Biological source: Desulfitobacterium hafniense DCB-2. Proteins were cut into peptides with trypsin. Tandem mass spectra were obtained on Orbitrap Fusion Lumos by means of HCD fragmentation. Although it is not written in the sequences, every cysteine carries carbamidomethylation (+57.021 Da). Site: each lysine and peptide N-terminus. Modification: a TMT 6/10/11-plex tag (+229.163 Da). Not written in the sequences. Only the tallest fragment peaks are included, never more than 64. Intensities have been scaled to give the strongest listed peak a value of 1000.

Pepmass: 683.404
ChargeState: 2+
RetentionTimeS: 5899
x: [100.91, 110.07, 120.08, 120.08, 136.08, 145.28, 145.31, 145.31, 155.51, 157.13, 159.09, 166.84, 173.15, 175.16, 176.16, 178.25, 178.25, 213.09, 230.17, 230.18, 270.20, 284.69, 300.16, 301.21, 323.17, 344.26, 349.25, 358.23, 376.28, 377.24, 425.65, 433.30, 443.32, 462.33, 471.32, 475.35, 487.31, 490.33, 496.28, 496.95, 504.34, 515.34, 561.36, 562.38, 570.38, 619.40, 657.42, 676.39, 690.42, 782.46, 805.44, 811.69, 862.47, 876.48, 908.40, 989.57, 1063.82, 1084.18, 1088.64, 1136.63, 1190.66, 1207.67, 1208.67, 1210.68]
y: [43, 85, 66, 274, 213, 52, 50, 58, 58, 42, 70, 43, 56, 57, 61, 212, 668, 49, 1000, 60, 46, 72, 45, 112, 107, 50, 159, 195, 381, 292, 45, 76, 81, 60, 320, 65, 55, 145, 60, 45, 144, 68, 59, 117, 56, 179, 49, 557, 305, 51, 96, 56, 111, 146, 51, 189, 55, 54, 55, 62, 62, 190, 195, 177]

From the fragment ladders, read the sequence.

Precursor at m/z 683.404 and 2+, hence neutral mass 1364.793 Da.

Here is the y series, read from the C-terminus and starting from water plus a proton (19.018):
y1 376.28: +357.26 = K(+229.16)
y2 504.34: +128.06 = Q
y3 690.42: +186.08 = W
y4 805.44: +115.02 = D
y5 876.48: +71.04 = A
y6 989.57: +113.09 = L/I
Last y ion to MH+: 376.23 = F with the terminal +229.16

Start at 1.007 (a proton) and follow the b series from the N-terminus:
b1 377.24: +376.23 = F with the terminal +229.16
b2 490.33: +113.09 = L/I
b3 561.36: +71.03 = A
b4 676.39: +115.03 = D
b5 862.47: +186.08 = W
How far from the last b ion to MH+ minus water? 485.32 = a gap that fits K(+229.16) + Q (order open)

The matching sequence is FLADWQK, which has a calculated mass of 1364.786 Da. The ladders do not distinguish L from I.

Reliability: 99%
Interpreted peaks:
120.08: immonium F
159.09: immonium W
230.17: cleaved tag
300.16: int(LAD)
349.25: a1
376.28: y1
377.24: b1
462.33: a2
487.31: y2-17
490.33: b2
504.34: y2
561.36: b3
676.39: b4
690.42: y3
805.44: y4
862.47: b5
876.48: y5
989.57: y6